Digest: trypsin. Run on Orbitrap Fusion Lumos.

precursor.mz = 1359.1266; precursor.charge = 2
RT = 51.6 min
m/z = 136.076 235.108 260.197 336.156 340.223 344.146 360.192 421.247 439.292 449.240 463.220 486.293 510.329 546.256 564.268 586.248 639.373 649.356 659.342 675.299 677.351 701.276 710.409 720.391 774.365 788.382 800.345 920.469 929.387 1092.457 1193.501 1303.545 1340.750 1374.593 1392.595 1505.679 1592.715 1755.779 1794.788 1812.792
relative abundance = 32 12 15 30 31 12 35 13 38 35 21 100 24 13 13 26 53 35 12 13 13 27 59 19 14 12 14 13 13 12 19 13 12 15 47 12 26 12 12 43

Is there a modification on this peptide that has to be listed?
Yes. The peptide carries the following: deamidation on N19.

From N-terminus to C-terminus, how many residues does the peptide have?
24 residues in total.

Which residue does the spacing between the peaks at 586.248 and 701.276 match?
Measured gap 115.028 versus residue mass 115.027: a match to asparagine (N) with deamidation.

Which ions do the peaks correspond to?
y5	586.248
y6 +N(+0.98)	701.276
y7 +V	800.345
y8 +E	929.387
y9 +Y	1092.457
y10 +T	1193.501
y12 +AQ	1392.595
y13 +I	1505.679
y14 +S	1592.715
y15 +Y	1755.779
y16 +G	1812.792
b4	449.240
b6 +LD	677.351
y11-H2O	1303.545
y12-H2O	1374.593
y16-H2O	1794.788
b3-H2O	360.192
b6-H2O	659.342
b7-H2O	788.382
a4	421.247
a6	649.356
internal YA	235.108
internal TYA	336.156
internal DEV	344.146
internal YALD	463.220
Imm-Y	136.076

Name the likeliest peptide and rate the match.
1. LTYALDEVGYSIAQTYEVN(+0.98)HTEEA [98%]

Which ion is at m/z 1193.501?
At m/z 1193.501 the ion is y10, which denotes the last 10 residues (TYEVNHTEEA), charge 1+.

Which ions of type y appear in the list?
y5, y6, y7, y8, y9, y10, y12, y13, y14, y15 and y16.

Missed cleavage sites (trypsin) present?
It has none.

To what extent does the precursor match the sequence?
The theoretical value, m/z 1359.1269, yields a relative error of -0.2 ppm.